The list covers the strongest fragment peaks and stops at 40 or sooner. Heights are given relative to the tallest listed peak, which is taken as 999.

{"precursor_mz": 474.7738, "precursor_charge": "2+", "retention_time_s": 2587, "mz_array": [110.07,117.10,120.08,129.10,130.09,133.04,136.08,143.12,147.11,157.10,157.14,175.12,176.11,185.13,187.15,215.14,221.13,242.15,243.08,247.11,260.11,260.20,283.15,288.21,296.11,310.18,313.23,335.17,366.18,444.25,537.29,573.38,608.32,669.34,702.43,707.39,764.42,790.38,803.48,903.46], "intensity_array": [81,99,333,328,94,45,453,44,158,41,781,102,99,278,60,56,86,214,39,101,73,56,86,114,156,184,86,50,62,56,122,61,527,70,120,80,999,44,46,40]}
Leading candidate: ALGVANFTR (confident, 99%)
Mods: none
Molecular formula: C42H69N13O12
Monoisotopic mass: 947.5189 Da
Explained intensity: 58%
Bonds covered: 5 of 8
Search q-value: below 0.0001
Stretches of unproven order: A1-L2, N6-T8
Marked peaks:
764.42: y7
157.14: a2
608.32: y5
120.08: imm F
129.10: int. GV-28
185.13: b2
242.15: b3
537.29: y4
175.12: y1
707.39: y6
157.10: int. GV

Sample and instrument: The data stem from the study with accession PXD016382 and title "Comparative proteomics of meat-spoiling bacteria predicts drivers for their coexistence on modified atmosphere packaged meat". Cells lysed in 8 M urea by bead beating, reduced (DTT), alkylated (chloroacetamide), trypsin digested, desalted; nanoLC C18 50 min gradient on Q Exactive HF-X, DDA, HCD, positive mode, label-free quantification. Sample conditions: material: bacterial cells; medium: meat simulation medium; time: exponential growth phase. Proteins were proteolysed with trypsin. The instrument in this experiment was Q Exactive HF-X; ions were fragmented by HCD.